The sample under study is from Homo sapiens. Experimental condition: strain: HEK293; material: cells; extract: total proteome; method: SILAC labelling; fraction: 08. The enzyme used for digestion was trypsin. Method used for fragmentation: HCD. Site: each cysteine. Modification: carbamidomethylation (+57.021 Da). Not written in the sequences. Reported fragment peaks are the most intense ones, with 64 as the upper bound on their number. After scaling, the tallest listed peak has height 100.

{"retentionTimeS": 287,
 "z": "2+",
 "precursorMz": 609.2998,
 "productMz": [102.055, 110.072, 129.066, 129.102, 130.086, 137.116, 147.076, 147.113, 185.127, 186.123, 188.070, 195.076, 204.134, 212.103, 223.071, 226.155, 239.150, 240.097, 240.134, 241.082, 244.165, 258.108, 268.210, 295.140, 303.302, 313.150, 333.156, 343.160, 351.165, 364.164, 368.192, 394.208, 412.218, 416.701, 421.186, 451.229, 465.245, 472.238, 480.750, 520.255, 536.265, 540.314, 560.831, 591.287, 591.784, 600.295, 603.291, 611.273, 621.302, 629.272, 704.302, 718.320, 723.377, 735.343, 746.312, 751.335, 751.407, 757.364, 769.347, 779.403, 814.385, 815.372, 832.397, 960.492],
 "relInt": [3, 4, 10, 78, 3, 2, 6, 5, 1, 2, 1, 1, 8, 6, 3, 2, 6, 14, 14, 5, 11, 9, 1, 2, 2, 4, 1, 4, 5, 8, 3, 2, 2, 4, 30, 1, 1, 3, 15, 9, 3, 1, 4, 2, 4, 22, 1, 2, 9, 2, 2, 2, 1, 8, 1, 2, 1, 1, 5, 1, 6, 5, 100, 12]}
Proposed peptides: {"EQKPNTVGCGK": "very high"}
Formula: C49H84N16O18S; Theoretical neutral mass: 1216.5870 Da; Precursor mass error: -1.6 ppm; From protein: La-related protein 4B (LARP4B, Q92615); Protein positions: 671-681; Species: Homo sapiens; Precursor neutral mass: 1216.585 Da; Order not fixed by the main ion series: E1-Q2
Fragment ions: a1 (102.055); y1-H2O (129.102); y1-NH3 (130.086); y1 (147.113); y2-H2O (186.123); y2 (204.134); int(PN) (212.103); int(KP) (226.155); b2-H2O (240.097); b2-NH3 (241.082); b2 (258.108); int(PNT-H2O) (295.140); int(PNT) (313.150); y3 (364.164); b3-H2O (368.192); int(PNTV) (412.218); y8++ (416.701); y4 (421.186); b4-H2O (465.245); y9-NH3++ (472.238); y9++ (480.750); y5 (520.255); y10-NH3++ (536.265); p-H2O++ (600.295); y6-H2O (603.291); y6 (621.302); int(PNTVGC) (629.272); y7-NH3 (718.320); y7 (735.343); b7-H2O (779.403); y8-H2O (814.385); y8-NH3 (815.372); y8 (832.397); y9 (960.492)